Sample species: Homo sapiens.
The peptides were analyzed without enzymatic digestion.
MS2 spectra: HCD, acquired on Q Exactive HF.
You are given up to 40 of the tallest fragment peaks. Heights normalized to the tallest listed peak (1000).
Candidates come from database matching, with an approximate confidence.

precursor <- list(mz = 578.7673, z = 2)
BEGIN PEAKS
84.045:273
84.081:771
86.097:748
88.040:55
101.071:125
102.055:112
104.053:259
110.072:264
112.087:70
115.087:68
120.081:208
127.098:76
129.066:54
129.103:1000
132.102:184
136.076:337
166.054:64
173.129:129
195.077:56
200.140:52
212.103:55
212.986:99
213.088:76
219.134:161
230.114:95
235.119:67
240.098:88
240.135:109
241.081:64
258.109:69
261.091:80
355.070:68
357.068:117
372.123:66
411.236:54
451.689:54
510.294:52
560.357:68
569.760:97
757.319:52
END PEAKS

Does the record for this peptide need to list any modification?
None to report.

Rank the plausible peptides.
QEMEEKYSL
Assignment confidence: 0.99
Lower-ranked matches: none close

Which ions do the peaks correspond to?
84.081 imm(K-NH3)
86.097 imm(L/I)
136.076 imm(Y)
84.045 imm(E-H2O)
104.053 imm(M)
132.102 y1
219.134 y2
101.071 a1
102.055 imm(E)
569.760 p-H2O++
230.114 a2
240.098 b2-H2O
258.109 b2
372.123 b3-NH3
241.081 b2-NH3
510.294 y4
757.319 b6-H2O